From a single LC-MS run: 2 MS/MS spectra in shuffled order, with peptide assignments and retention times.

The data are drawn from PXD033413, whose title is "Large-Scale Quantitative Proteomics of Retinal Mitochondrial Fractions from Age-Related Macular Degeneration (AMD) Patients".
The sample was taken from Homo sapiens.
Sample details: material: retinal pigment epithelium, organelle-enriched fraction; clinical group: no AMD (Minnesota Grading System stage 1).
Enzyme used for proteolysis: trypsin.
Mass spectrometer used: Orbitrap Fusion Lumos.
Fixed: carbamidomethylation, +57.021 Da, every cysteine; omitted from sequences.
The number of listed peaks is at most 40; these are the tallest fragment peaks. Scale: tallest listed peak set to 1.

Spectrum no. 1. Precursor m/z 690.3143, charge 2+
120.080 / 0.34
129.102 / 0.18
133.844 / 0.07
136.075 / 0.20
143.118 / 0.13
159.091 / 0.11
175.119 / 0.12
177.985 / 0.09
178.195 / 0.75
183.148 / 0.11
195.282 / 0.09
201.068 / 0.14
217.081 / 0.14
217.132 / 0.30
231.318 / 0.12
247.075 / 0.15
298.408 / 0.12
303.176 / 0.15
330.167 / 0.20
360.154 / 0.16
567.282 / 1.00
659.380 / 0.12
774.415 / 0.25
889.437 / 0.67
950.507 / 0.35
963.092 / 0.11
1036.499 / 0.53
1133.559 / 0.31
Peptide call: MDPFDDDLKQR
P(correct): 0.99
Could also be: none
Peak assignments: y9++ at 567.282 | y7 at 889.437 | y8 at 1036.499 | imm(F) at 120.080 | y9 at 1133.559 | y6 at 774.415 | int. DPF at 360.154 | y2 at 303.176 | b2 at 247.075 | y5 at 659.380 | y1 at 175.119
tR = 116.8 min

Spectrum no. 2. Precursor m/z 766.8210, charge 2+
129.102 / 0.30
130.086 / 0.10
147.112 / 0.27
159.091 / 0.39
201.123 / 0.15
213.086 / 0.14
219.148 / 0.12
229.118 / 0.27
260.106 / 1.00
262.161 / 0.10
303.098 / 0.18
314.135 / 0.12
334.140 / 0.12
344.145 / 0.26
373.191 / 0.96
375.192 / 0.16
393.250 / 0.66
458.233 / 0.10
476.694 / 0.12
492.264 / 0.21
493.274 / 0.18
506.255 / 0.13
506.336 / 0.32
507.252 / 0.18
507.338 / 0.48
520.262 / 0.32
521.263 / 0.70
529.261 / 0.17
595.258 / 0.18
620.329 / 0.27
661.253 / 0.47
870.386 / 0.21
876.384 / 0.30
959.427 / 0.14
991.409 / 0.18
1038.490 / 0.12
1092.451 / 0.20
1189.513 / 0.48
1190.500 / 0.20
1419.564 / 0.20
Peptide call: IDDPTDSKPEDWD
P(correct): 0.99
Could also be: none
Peak assignments: y10 at 1189.513 | y5 at 661.253 | imm(W) at 159.091 | y7 at 876.384 | b2 at 229.118 | b3 at 344.145 | y12 at 1419.564 | y9 at 1092.451 | y8 at 991.409 | y10++ at 595.258 | a2 at 201.123 | int. DPT at 314.135
tR = 48.7 min